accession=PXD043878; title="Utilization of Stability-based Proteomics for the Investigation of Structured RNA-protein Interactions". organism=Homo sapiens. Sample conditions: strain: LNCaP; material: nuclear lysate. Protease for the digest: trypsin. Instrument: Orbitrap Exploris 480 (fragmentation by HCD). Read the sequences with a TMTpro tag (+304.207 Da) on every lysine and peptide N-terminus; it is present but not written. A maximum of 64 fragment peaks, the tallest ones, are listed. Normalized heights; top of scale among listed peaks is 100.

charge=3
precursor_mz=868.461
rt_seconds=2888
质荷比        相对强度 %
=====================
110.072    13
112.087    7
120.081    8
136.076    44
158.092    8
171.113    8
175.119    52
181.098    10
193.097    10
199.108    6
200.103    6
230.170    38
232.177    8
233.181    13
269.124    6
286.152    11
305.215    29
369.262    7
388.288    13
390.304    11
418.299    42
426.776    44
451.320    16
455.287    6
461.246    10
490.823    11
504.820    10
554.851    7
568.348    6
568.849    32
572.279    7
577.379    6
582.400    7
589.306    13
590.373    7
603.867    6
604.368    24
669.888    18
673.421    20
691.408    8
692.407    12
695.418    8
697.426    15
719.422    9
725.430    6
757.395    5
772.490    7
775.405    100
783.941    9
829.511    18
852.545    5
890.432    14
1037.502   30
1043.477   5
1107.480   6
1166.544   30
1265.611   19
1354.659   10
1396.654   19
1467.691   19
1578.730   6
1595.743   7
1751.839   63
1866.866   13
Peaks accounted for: 175.119: y1, 461.246: y4, 589.306: y5, 775.405: y7, 890.432: y8, 1037.502: y9, 1166.544: y10, 1265.611: y11, 1396.654: y12, 1467.691: y13, 1595.743: y14, 1751.839: y16, 1866.866: y17, 369.262: b1^2, 852.545: b2, 426.776: b2^2, 455.287: b3^2, 504.820: b4^2, 568.849: b5^2, 604.368: b6^2, 669.888: b7^2, 719.422: b8^2, 783.941: b9^2, 158.092: y1-17, 286.152: y2-17, 572.279: y5-17, 757.395: y7-18, 1578.730: y14-17, 200.103: internal QA, 112.087: immonium R-17, 120.081: immonium F, 305.215: cleaved tag
Sequence: KN(+0.98)GVQAMVEFDSVQSAQR
Conf.: confident
Next best: nothing close
Theoretical neutral mass: 2602.3670 Da | Share of listed intensity explained: 61% | Cleavages seen: 14 of 17 | Taxon: Homo sapiens | Precursor neutral mass: 2602.361 Da | Residues the ladder does not order: S12-V13, S15-Q17